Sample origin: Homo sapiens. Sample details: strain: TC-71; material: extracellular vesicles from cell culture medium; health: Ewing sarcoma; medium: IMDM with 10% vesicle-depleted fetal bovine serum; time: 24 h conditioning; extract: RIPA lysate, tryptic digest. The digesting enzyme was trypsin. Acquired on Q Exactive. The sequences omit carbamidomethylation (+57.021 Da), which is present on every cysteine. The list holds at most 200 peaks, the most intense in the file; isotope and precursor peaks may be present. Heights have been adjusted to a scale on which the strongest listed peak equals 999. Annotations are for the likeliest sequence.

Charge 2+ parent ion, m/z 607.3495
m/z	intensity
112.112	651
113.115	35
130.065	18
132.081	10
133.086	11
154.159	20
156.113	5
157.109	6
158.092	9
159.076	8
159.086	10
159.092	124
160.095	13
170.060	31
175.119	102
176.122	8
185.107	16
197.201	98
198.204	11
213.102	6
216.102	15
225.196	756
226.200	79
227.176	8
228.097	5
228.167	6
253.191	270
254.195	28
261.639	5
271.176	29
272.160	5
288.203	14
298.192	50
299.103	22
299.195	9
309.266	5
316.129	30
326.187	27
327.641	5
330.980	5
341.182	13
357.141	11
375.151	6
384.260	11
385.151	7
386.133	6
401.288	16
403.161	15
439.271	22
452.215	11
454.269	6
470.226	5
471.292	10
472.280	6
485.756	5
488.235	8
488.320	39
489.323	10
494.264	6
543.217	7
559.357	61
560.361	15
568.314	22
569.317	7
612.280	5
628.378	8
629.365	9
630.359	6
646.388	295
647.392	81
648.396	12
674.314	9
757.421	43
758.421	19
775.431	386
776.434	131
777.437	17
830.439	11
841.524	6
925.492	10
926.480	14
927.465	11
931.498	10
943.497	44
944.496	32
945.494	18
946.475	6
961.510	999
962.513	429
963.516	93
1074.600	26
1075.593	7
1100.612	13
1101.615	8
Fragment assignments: y1 at 175.119; y2 at 288.203; y3 at 401.288; y4 at 488.320; y5 at 559.357; y6 at 646.388; y7 at 775.431; y8 at 961.510; y9 at 1074.600; b2 at 253.191; b3 at 439.271; b4 at 568.314; y1-H2O at 157.109; y1-NH3 at 158.092; y2-NH3 at 271.176; y3-NH3 at 384.260; y4-NH3 at 471.292; y6-H2O at 628.378; y6-NH3 at 629.365; y7-H2O at 757.421; y8-H2O at 943.497; a1 at 112.112; a2 at 225.196; int. SA at 159.076; int. LL at 227.176; int. ASL at 272.160; int. WE at 316.129; int. ESAS at 375.151; int. WES-H2O at 385.151; int. WES at 403.161; immonium W at 159.092; a1 iso1 at 113.115; immonium W iso1 at 160.095; y1 iso1 at 176.122; a2 iso1 at 226.200; b2 iso1 at 254.195; y4 iso1 at 489.323; y5 iso1 at 560.361; b4 iso1 at 569.317; y6 iso1 at 647.392; y6 iso2 at 648.396; y7-H2O iso1 at 758.421; y7 iso1 at 776.434; y7 iso2 at 777.437; y8-H2O iso1 at 944.496; y8-H2O iso2 at 945.494; y8 iso1 at 962.513; y8 iso2 at 963.516
Suggested sequence: (+26)-ILWESASLLR
Assignment confidence: 85%
PTMs: an acetaldehyde adduct on the N-terminus; Intensity explained: 89%; Bonds covered: 9 of 9; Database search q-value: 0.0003; Protein match: Complement C3 (C3, Q2UVX4); Protein positions: 1310-1319; Protein's organism: Bos taurus